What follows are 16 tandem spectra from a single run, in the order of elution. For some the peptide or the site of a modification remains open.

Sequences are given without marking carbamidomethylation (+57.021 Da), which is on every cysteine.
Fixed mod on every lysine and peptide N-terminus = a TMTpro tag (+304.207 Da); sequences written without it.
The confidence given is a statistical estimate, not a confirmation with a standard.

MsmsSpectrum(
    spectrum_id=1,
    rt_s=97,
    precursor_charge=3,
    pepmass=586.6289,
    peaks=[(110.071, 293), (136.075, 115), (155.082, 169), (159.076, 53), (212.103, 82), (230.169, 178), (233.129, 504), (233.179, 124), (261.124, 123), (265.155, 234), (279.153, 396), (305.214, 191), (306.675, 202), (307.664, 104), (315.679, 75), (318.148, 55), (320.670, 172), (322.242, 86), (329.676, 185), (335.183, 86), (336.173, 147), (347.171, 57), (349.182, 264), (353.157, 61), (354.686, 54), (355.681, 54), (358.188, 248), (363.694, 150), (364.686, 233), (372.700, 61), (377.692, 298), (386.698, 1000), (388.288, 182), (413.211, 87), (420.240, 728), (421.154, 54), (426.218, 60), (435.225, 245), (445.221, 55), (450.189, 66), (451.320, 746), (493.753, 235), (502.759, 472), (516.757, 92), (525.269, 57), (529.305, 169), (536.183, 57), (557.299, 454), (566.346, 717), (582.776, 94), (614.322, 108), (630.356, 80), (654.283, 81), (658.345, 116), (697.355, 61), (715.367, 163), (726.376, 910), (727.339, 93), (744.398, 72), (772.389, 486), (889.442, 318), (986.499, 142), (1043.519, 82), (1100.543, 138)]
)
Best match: DHTGGPYCDK, 99%
Formula: C63[13C]14H118N16[15N]4O24S | Calculated monoisotopic mass: 1756.8700 Da
Fragment ions:
- imm H, 110.071
- imm Y, 136.075
- internal GP, 155.082
- internal TG, 159.076
- internal GGP, 212.103
- internal PY-CO, 233.129
- internal PY, 261.124
- b2++, 279.153
- cleaved tag, 305.214
- b3-H2O++, 320.670
- b3++, 329.676
- b4-H2O++, 349.182
- internal HTGG, 353.157
- y3-H2O++, 354.686
- b4++, 358.188
- y3++, 363.694
- b5-H2O++, 377.692
- b5++, 386.698
- b1+, 420.240
- internal PYC, 421.154
- b6-H2O++, 426.218
- b6++, 435.225
- y4++, 445.221
- y1+, 451.320
- y5++, 493.753
- b7++, 516.757
- a2+, 529.305
- internal PYCD, 536.183
- b2+, 557.299
- y2+, 566.346
- a3+, 630.356
- b9++, 654.283
- b3+, 658.345
- b4-H2O+, 697.355
- b4+, 715.367
- y3+, 726.376
- a5+, 744.398
- b5+, 772.389
- y4+, 889.442
- y5+, 986.499
- y6+, 1043.519
- y7+, 1100.543

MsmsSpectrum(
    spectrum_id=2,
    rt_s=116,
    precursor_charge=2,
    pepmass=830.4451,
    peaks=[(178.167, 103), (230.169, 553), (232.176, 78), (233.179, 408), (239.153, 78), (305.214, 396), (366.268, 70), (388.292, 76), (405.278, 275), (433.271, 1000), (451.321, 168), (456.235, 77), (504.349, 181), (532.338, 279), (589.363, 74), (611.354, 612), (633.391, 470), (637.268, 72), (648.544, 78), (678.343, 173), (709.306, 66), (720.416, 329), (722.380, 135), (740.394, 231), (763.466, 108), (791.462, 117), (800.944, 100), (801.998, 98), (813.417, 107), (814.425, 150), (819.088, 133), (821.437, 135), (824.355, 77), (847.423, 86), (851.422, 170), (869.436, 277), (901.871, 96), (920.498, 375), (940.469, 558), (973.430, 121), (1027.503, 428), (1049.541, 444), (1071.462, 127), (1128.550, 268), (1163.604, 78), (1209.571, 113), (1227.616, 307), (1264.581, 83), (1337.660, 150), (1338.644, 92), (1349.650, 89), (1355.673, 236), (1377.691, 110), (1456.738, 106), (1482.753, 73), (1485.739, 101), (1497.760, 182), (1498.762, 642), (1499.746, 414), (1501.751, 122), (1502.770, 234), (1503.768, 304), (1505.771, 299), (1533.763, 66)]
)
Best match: QVTSAEECK, 99%
Formula: C57[13C]14H120N14[15N]4O24S | Calculated monoisotopic mass: 1658.8795 Da
Fragment ions:
- cleaved tag, 305.214
- a1+, 405.278
- b1+, 433.271
- y1+, 451.321
- a2+, 504.349
- b2+, 532.338
- y2+, 611.354
- b3+, 633.391
- b4+, 720.416
- y3-H2O+, 722.380
- y3+, 740.394
- a5+, 763.466
- b5+, 791.462
- prec-H2O++, 821.437
- y4-H2O+, 851.422
- y4+, 869.436
- b6+, 920.498
- y5+, 940.469
- y6+, 1027.503
- b7+, 1049.541
- y7+, 1128.550
- b8+, 1209.571
- y8+, 1227.616

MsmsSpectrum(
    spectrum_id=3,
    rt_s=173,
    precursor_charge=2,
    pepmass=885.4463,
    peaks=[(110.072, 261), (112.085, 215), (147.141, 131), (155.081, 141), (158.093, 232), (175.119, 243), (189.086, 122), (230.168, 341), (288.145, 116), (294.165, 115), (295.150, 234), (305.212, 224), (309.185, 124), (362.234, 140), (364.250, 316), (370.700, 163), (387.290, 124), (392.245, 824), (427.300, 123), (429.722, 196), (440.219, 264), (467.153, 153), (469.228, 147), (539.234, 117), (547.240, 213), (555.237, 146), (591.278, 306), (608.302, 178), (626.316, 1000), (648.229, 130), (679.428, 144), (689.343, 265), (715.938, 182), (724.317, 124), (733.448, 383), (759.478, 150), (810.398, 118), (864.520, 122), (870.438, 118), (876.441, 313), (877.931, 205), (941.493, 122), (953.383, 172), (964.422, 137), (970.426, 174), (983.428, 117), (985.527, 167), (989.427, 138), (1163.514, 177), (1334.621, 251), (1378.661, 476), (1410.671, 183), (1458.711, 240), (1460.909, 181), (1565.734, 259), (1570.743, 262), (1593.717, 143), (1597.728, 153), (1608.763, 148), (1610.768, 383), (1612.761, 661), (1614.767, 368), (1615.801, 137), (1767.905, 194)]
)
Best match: SPTPLNDDQWHR, 90%
Formula: C71[13C]7H117N21[15N]2O24 | Calculated monoisotopic mass: 1768.8817 Da
Fragment ions:
- imm H, 110.072
- imm R-NH3, 112.085
- y1-NH3+, 158.093
- y1+, 175.119
- y2-H2O+, 294.165
- y2-NH3+, 295.150
- cleaved tag, 305.212
- a1+, 364.250
- b1+, 392.245
- internal PLNDD, 555.237
- y4-H2O+, 608.302
- y4+, 626.316
- y5-NH3+, 724.317
- prec-H2O++, 876.441
- y7-NH3+, 953.383
- y7+, 970.426
- y9-NH3+, 1163.514
- y11+, 1378.661
- b10+, 1458.711

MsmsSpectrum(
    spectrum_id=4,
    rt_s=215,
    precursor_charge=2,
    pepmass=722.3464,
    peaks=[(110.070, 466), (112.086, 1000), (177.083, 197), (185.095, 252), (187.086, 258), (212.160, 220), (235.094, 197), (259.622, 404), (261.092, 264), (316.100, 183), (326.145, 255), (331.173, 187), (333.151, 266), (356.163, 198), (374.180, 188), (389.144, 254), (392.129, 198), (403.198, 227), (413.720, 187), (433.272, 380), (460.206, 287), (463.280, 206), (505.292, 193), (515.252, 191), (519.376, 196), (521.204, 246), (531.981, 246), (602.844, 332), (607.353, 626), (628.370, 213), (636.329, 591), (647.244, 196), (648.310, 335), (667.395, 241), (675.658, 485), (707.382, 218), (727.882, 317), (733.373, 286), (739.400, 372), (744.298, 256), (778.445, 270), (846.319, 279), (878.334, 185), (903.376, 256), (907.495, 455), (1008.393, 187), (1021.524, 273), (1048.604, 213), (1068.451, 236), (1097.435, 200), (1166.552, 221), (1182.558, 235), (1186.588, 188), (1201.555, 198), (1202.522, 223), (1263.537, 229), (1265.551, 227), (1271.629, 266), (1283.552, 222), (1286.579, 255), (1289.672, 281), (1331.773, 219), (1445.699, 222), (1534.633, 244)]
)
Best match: not identified

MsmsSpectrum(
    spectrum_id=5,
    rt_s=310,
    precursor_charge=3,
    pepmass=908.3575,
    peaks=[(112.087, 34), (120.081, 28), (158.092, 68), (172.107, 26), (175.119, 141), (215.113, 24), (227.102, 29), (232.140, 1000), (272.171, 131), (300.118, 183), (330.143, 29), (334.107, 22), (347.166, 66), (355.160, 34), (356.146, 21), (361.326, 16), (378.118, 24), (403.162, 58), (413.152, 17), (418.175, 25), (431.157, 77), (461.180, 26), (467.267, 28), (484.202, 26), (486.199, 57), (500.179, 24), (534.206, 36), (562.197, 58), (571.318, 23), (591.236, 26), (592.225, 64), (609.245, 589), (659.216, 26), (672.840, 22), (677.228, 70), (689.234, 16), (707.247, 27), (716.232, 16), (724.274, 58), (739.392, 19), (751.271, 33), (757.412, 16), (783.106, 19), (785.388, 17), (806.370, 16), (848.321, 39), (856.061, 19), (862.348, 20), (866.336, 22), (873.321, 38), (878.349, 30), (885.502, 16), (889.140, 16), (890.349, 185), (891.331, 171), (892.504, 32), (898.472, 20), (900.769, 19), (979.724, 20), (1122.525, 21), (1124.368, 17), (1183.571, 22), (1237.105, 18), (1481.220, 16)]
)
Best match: no confident match

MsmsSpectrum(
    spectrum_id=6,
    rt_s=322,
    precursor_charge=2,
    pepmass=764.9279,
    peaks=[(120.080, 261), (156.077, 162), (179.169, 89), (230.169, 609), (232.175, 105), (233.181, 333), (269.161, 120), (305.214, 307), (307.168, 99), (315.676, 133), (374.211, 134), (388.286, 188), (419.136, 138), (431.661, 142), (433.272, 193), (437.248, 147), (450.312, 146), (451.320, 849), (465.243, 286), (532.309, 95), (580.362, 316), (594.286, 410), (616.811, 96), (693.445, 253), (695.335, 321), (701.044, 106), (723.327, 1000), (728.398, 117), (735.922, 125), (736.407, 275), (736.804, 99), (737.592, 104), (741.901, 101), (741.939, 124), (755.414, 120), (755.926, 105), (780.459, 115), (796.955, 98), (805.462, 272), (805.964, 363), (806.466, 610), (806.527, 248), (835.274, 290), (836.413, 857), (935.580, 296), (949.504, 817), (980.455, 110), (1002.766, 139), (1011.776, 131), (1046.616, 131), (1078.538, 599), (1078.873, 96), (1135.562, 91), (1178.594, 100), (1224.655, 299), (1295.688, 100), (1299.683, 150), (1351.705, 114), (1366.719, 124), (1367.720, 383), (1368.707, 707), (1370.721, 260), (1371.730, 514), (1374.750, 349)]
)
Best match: CEELLEK, 50% / CEELIEK, 50%
Leucine and isoleucine cannot be told apart here.
Fragment ions (first sequence):
- cleaved tag, 305.214
- a1+, 437.248
- y1+, 451.320
- b1+, 465.243
- y2+, 580.362
- b2+, 594.286
- y3+, 693.445
- a3+, 695.335
- b3+, 723.327
- prec-H2O++, 755.926
- y4+, 806.527
- b4+, 836.413
- y5+, 935.580
- b5+, 949.504
- b6+, 1078.538

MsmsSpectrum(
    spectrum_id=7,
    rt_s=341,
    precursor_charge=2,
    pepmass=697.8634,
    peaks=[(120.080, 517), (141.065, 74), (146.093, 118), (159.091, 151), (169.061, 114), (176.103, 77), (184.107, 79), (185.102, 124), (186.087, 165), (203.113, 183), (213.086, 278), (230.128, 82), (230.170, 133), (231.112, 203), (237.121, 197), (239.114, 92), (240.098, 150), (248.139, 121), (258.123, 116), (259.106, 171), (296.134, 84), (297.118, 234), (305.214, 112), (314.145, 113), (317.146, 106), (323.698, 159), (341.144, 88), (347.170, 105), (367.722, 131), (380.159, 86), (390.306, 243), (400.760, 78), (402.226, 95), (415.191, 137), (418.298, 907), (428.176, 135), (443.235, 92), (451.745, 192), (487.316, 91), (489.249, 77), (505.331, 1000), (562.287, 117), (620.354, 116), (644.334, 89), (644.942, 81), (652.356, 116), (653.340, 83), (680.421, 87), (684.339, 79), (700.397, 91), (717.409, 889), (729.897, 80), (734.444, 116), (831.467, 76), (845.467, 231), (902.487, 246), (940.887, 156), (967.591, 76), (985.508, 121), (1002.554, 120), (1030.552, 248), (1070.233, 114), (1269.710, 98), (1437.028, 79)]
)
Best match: none found

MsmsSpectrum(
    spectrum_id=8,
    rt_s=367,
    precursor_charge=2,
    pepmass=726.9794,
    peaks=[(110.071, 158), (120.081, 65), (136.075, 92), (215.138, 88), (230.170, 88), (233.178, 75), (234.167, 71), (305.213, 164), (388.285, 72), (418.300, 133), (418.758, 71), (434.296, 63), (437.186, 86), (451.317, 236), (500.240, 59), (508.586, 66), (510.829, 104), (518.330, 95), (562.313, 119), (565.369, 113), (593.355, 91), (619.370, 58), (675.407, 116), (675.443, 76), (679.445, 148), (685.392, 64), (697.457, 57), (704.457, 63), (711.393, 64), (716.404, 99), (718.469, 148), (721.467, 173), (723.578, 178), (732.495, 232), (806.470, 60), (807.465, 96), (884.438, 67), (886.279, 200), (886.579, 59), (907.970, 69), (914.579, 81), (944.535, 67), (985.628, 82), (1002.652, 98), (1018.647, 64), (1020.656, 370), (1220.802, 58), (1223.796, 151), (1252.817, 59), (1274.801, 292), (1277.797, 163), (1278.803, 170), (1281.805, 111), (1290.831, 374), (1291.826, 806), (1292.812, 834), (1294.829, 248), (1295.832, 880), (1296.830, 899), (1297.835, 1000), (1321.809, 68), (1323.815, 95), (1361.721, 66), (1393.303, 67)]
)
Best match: LFRPLAK, 75%
Fragment ions:
- imm F, 120.081
- cleaved tag, 305.213
- b1+, 418.300
- y1-NH3+, 434.296
- y1+, 451.317
- y6++, 518.330
- b2+, 565.369
- prec-NH3++, 718.469
- b3+, 721.467
- y4+, 732.495
- b5-NH3+, 914.579
- b6-NH3+, 985.628
- b6+, 1002.652
- y6-NH3+, 1018.647

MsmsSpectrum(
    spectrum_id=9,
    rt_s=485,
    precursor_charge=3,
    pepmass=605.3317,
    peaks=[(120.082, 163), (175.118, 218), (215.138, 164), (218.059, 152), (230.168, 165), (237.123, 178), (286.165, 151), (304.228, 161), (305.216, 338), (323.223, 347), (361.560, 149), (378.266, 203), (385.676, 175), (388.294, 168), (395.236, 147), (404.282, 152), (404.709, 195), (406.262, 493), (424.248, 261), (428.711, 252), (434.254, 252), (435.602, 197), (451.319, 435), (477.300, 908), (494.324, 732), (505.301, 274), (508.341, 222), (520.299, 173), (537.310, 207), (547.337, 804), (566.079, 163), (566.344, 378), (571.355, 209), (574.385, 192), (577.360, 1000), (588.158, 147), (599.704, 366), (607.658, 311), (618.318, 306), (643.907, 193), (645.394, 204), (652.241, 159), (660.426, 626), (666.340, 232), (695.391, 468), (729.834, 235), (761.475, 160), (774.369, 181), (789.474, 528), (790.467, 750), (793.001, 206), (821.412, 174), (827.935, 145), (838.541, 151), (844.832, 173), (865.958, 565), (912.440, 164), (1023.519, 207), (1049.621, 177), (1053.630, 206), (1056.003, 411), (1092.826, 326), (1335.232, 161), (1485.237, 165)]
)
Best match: ELIEIGCEDK, 99%
Formula: C66[13C]14H134N14[15N]4O26S | Calculated monoisotopic mass: 1812.9788 Da
Fragment ions:
- cleaved tag, 305.216
- a1+, 406.262
- b1+, 434.254
- y1+, 451.319
- b2+, 547.337
- y2+, 566.344
- b3+, 660.426
- y3+, 695.391
- a4+, 761.475
- b4+, 789.474
- y5+, 912.440

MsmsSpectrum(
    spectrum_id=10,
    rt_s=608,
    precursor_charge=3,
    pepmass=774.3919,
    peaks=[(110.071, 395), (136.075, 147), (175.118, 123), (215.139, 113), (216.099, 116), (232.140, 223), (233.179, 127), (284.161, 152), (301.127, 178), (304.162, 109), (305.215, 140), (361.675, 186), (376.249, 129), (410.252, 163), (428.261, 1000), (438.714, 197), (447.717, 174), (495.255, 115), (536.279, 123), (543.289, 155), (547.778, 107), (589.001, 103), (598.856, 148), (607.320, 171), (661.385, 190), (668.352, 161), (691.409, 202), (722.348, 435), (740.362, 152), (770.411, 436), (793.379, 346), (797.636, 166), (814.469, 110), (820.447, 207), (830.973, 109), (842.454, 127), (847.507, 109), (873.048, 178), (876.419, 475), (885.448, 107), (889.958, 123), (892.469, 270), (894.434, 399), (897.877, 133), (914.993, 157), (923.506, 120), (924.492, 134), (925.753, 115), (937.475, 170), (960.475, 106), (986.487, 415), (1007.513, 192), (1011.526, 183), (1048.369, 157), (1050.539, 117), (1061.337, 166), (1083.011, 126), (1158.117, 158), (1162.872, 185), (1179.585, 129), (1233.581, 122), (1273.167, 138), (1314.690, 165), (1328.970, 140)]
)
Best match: SWIETEEHYFEDK, 25%
Fragment ions:
- imm H, 110.071
- imm Y, 136.075
- cleaved tag, 305.215
- b3+, 691.409
- b9++, 740.362
- b4+, 820.447
- y4+, 842.454
- b6+, 1050.539
- b7+, 1179.585

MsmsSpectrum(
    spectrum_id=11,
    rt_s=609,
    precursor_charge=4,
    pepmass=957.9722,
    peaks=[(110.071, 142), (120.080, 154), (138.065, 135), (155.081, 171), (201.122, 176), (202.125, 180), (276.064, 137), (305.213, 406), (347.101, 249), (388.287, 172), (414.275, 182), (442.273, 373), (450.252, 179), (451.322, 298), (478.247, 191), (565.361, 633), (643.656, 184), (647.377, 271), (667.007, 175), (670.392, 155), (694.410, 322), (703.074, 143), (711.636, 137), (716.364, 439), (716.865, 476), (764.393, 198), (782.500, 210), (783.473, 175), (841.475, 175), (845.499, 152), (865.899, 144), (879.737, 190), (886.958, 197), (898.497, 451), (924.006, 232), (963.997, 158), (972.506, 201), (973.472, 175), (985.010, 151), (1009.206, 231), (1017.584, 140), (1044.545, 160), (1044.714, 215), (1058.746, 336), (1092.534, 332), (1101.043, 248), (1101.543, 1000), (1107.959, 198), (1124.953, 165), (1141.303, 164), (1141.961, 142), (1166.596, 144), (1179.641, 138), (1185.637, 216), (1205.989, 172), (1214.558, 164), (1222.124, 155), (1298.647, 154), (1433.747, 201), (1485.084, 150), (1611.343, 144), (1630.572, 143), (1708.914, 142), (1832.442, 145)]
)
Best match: HIDIDPNNAHILDGNAADLQAECDAFENK, 90%
Formula: C151[13C]14H256N42[15N]4O56S | Calculated monoisotopic mass: 3827.8670 Da
Fragment ions:
- imm H, 110.071
- imm F, 120.080
- cleaved tag, 305.213
- internal CDA, 347.101
- a1+, 414.275
- b1+, 442.273
- y1+, 451.322
- y2+, 565.361
- b3+, 670.392
- y3+, 694.410
- b10++, 716.364
- b10++ 13C, 716.865
- b11-NH3++, 764.393
- b4+, 783.473
- y4+, 841.475
- b13++, 886.958
- b5+, 898.497
- b15-NH3++, 963.997
- b15++, 972.506
- b18-NH3++, 1092.534
- b18++, 1101.043

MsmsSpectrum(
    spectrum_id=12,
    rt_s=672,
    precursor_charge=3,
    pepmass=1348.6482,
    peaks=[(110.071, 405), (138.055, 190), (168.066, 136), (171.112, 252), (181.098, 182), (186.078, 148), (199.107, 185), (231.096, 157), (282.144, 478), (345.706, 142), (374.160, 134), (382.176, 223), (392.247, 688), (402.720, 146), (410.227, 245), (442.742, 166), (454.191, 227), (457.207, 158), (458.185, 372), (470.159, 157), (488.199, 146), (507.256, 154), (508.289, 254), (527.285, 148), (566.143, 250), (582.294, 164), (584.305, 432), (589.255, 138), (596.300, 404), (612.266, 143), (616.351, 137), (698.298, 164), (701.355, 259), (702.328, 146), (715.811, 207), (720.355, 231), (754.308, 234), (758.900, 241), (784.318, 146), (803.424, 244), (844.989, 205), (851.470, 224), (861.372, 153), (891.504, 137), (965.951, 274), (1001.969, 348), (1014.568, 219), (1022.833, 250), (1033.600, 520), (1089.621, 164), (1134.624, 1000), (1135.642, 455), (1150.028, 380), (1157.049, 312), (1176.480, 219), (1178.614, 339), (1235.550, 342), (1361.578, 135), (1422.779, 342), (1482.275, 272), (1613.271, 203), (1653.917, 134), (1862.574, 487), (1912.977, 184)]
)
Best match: SPAGTTTLTPSSQALTETPTSSDWQSTDATPTLTNSS, 60%
Fragment ions:
- b1+, 392.247
- y7-H2O+, 701.355
- y7-NH3+, 702.328
- b8+, 1033.600
- b9+, 1134.624

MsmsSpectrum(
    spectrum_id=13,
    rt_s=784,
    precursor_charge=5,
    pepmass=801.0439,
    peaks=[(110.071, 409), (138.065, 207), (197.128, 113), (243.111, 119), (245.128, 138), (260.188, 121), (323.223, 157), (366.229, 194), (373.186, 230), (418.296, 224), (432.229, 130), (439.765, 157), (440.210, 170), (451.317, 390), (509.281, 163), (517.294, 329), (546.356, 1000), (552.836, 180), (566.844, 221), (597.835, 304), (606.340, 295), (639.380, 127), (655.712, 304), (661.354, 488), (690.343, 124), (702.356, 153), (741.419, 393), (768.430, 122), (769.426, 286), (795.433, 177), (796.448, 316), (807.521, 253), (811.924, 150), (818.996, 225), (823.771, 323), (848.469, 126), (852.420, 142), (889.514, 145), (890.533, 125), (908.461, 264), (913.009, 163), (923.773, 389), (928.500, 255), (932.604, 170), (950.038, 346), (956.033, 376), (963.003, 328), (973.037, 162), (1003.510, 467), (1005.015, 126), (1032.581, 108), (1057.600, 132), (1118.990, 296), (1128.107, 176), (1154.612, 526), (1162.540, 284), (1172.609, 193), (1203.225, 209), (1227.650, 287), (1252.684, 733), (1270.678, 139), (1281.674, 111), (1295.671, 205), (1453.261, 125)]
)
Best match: not identified

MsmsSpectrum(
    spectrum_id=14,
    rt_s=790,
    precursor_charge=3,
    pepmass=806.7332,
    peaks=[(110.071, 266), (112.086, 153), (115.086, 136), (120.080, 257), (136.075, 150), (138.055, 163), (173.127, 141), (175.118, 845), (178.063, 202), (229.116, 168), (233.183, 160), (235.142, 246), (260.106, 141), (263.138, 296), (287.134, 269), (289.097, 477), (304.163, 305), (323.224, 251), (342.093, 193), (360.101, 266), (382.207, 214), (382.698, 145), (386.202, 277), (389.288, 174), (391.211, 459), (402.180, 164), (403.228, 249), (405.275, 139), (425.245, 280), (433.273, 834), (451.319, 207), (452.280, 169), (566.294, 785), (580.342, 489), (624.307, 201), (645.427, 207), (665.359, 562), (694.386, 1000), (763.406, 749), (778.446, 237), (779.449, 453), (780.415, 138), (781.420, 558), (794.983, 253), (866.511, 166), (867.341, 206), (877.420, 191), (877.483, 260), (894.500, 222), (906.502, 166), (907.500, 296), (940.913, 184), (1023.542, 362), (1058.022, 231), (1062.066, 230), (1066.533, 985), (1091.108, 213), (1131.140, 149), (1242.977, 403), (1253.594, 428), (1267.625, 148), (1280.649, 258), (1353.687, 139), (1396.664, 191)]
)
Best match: QFNSIEDDVCQLVYVER, 99%
Formula: C99[13C]7H165N25[15N]2O35S | Calculated monoisotopic mass: 2417.1858 Da
Fragment ions:
- imm R-NH3, 112.086
- imm F, 120.080
- imm Y, 136.075
- y1+, 175.118
- internal VE, 229.116
- internal VY-CO, 235.142
- internal VC, 260.106
- internal VY, 263.138
- y2-NH3+, 287.134
- internal CQ, 289.097
- y2+, 304.163
- internal EDD-H2O, 342.093
- internal EDD, 360.101
- y3-NH3+, 386.202
- internal CQL, 402.180
- y3+, 403.228
- a1+, 405.275
- b1+, 433.273
- y4+, 566.294
- b2+, 580.342
- y5+, 665.359
- b3+, 694.386
- b4-H2O+, 763.406
- y6+, 778.446
- b4+, 781.420
- a5+, 866.511
- b5-NH3+, 877.483
- b5+, 894.500
- y7+, 906.502
- b6+, 1023.542
- y8+, 1066.533
- b8+, 1253.594
- y10+, 1280.649

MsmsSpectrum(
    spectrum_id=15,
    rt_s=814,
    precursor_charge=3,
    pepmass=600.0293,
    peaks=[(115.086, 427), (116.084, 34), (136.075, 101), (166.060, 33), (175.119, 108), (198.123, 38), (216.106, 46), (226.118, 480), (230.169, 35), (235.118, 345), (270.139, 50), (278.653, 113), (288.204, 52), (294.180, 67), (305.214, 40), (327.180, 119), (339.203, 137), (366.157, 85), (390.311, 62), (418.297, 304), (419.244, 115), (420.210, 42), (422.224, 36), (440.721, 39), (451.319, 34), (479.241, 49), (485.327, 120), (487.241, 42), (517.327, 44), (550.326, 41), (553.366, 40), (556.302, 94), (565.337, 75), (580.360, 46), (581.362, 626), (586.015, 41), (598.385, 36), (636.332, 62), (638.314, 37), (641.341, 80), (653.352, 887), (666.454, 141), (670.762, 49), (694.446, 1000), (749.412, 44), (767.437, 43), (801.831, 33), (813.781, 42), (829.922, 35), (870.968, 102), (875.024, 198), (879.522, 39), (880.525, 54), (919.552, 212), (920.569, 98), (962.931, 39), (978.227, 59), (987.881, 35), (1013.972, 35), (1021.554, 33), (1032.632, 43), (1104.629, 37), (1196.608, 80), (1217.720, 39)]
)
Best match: LYLPQLIPHMLR, 99%
Formula: C79[13C]7H141N19[15N]2O18S | Calculated monoisotopic mass: 1797.0660 Da
Fragment ions:
- imm Y, 136.075
- y1+, 175.119
- internal PQ-CO, 198.123
- internal PQ, 226.118
- internal PH, 235.118
- y4-NH3++, 270.139
- y4++, 278.653
- y2+, 288.204
- cleaved tag, 305.214
- y5++, 327.180
- internal LPQ, 339.203
- internal PHM, 366.157
- a1+, 390.311
- b1+, 418.297
- y3+, 419.244
- internal IPHM, 479.241
- a2+, 553.366
- y4+, 556.302
- b2+, 581.362
- y5-NH3+, 636.332
- y5+, 653.352
- a3+, 666.454
- b3+, 694.446
- y6-NH3+, 749.412
- y7+, 879.522
- b5+, 919.552
- b6+, 1032.632
- y9+, 1104.629
- y10+, 1217.720

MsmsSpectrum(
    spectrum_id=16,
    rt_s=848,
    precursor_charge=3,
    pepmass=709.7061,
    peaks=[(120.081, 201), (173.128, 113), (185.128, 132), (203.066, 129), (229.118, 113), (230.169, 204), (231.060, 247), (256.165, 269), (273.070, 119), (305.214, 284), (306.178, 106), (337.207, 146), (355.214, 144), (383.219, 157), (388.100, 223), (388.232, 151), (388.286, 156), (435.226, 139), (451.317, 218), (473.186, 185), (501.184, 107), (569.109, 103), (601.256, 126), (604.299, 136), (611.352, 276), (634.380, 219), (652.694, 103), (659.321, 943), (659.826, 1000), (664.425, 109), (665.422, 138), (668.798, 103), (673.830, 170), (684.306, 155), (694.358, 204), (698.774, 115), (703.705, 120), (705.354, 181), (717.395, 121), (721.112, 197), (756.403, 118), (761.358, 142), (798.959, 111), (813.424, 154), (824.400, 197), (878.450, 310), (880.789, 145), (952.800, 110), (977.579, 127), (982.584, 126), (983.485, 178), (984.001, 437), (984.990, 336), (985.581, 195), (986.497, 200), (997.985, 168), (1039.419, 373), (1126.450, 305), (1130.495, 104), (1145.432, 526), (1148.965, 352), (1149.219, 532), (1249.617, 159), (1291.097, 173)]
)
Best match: unidentified

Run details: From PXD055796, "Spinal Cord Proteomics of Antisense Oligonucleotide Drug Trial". Sampled organism(s): Homo sapiens. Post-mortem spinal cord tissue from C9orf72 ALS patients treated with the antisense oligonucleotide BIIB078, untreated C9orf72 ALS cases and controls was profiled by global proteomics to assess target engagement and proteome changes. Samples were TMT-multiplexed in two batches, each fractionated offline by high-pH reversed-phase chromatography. Sample conditions: run type: fraction series; material: spinal cord tissue; extract: high-pH reversed-phase peptide fraction; fraction: 58. For digestion, trypsin was used. Note that the data were acquired on Orbitrap Astral with HCD fragmentation.